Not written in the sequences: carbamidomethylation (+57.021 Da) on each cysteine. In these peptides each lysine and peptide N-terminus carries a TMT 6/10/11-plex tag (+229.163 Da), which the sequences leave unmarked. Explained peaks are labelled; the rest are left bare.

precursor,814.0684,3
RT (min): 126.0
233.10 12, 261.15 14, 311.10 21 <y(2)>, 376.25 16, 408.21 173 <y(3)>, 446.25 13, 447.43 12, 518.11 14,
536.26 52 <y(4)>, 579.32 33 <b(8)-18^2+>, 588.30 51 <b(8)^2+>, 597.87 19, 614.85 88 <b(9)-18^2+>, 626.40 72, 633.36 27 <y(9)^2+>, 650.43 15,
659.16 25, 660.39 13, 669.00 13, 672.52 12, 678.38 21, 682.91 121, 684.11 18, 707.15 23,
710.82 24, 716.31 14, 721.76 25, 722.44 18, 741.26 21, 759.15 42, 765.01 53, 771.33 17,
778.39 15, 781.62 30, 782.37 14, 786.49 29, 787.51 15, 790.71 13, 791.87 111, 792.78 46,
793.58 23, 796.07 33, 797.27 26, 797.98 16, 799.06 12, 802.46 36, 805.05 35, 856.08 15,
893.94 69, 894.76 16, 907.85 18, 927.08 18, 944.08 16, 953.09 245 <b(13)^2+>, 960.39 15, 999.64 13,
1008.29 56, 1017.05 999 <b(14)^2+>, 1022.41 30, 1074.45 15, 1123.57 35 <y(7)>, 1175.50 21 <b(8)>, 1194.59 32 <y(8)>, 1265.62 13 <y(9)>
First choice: LGEMWNNTAADDKQPYE, almost certain
Modifications: only the fixed ones
Chemical formula: C101[13C]8H164N24[15N]2O35S
Calculated mass: 2439.1782 Da
Mass error: +2.1 ppm
Species: Homo sapiens
Observed mass: 2439.183 Da
Cleavage: one end was not made by the enzyme
Order not shown by the fragments: L1-T8, D11-K13, Y16-E17

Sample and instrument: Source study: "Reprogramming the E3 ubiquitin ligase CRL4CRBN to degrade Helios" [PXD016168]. The origin of the sample is Homo sapiens. The sample: run type: fraction series; strain: Jurkat; material: cells; health: T-cell acute lymphoblastic leukemia cell line; time: 4 hours; tmt channels: vehicle (DMSO) x3, ALV1 1 µM, ALV2 1 µM; fraction: 2. enzyme=trypsin. Acquisition: CID on Orbitrap Fusion Lumos. MS2 resolution: low (0.5 m/z tolerance).